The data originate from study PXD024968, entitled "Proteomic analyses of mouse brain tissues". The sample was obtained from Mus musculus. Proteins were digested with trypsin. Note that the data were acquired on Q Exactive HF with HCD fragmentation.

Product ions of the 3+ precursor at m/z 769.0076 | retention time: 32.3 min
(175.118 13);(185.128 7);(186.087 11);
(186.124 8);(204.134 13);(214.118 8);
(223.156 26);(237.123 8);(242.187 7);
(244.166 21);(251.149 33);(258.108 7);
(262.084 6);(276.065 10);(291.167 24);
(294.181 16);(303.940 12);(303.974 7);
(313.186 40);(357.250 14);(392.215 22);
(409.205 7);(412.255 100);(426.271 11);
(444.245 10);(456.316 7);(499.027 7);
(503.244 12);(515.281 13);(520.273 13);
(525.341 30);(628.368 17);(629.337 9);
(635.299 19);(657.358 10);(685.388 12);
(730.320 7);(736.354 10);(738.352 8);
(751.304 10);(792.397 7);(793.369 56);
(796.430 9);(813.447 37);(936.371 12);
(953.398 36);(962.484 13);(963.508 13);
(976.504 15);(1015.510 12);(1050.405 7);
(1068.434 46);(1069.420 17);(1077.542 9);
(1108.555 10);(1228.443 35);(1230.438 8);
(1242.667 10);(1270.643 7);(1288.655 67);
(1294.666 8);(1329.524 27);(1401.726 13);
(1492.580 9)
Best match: ALKSDIGQYTC[+57.0215]DC[+57.0215]GTDQTSGK [confident, 99%]
Modifications: carbamidomethylation on C11 and carbamidomethylation on C13 | Elemental formula: C92H149N27O38S2 | Theoretical neutral mass: 2303.9998 Da | Intensity explained: 46% | Bonds covered: 16 of 20 | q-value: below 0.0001 | Protein match: Titin (Ttn, A2ASS6) | Organism: Mus musculus
Fragment assignments: {"185.13": "b2+", "186.09": "internal GQ", "186.12": "y2-H2O+", "204.13": "y2+", "242.19": "internal LK", "262.08": "internal TC[+57.0215]", "276.07": "internal C[+57.0215]D", "291.17": "y3+", "392.22": "y4+", "444.25": "internal LKSD", "503.24": "y5-NH3+", "515.28": "b5+", "520.27": "y5+", "628.37": "b6+", "635.30": "y6+", "685.39": "b7+", "736.35": "y7+", "793.37": "y8+", "796.43": "b8-NH3+", "813.45": "b8+", "936.37": "y9-NH3+", "953.40": "y9+", "976.50": "b9+", "1050.41": "y10-H2O+", "1068.43": "y10+", "1077.54": "b10+", "1228.44": "y11+", "1329.52": "y12+", "1492.58": "y13+"}